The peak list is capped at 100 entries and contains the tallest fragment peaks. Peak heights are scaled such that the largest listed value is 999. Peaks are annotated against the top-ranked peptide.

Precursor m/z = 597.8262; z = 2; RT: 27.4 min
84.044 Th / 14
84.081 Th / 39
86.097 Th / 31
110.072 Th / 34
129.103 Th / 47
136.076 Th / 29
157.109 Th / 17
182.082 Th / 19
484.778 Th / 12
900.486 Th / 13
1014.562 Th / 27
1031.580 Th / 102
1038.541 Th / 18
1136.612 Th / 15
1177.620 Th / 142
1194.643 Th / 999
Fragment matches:
prec: 1194.643
imm K-NH3: 84.081
imm L/I: 86.097
imm Y: 136.076
y1: 182.082
y8: 1038.541
imm E-H2O: 84.044
b7: 900.486
Best candidate: RAQMKRELY
Est. probability: 90%
Modified residues: none
Error: +3.3 ppm
Matched intensity: 75%
Bonds covered: 3 of 8
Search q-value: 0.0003
Source protein: Piezo-type mechanosensitive ion channel component 1 (PIEZO1, Q92508)
Organism: Homo sapiens
Measured neutral mass: 1193.638 Da
Residues whose order the peaks leave open: A2-E7

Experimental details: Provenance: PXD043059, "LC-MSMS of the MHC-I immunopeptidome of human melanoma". organism=Homo sapiens. Recorded for this sample: extract: MHC class I immunoprecipitated peptides. These are peptides measured without any protease digest. Acquisition instrument: orbitrap.